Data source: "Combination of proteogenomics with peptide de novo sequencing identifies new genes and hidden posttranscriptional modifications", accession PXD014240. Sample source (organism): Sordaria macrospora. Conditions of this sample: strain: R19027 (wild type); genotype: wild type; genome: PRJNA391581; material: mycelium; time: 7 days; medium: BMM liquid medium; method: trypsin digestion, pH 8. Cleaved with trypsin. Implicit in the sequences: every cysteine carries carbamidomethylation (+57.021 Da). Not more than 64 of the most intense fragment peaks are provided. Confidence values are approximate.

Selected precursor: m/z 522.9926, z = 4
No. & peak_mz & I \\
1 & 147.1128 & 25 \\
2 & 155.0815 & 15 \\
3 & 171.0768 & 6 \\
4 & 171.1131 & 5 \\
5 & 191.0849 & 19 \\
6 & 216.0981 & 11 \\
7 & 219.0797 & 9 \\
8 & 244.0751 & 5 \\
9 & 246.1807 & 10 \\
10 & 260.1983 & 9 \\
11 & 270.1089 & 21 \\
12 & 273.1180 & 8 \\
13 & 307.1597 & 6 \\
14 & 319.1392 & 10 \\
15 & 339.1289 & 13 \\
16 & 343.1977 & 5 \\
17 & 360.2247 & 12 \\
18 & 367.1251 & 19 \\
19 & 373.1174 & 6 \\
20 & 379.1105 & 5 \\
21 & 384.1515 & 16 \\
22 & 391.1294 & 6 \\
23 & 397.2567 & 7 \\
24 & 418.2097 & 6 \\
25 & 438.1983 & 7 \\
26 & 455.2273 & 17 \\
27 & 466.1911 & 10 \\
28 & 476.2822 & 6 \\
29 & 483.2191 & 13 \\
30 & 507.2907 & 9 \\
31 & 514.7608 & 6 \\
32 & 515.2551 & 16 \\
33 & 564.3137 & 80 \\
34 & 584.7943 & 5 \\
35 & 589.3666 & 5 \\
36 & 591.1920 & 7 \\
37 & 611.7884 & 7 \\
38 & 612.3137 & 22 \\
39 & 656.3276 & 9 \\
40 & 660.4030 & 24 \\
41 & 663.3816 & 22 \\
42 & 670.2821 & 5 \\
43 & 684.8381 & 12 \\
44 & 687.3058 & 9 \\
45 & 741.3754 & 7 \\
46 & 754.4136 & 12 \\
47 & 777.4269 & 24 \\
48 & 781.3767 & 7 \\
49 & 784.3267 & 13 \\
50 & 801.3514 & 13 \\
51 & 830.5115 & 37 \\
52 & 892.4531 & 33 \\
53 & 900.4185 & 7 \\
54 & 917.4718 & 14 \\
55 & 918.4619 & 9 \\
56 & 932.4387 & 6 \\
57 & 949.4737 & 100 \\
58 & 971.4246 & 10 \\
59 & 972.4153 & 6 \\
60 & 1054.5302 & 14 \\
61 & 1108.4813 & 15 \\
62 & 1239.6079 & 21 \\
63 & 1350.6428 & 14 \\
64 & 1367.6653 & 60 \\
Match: SMCTELGAANHYDLEHLK (99%)
Modifications: only the fixed ones | Molecular formula: C88H137N25O30S2 | Monoisotopic mass: 2087.9405 Da | Bond coverage: 11 of 17 | Source protein: adenosine kinase (SMACR_08849, A0A8S8ZX77) | Protein positions: 240-257 | Protein's organism: Sordaria macrospora
Ion assignments: 147.1128 -> y1, 191.0849 -> a2, 219.0797 -> b2, 260.1983 -> y2, 373.1174 -> CTE-H2O internal, 379.1105 -> b3, 391.1294 -> CTE internal, 397.2567 -> y3, 584.7943 -> y9 2+, 591.1920 -> b5-H2O, 611.7884 -> y10-NH3 2+, 754.4136 -> y6, 917.4718 -> y7, 1054.5302 -> y8, 1239.6079 -> y10, 1350.6428 -> y12-NH3, 1367.6653 -> y12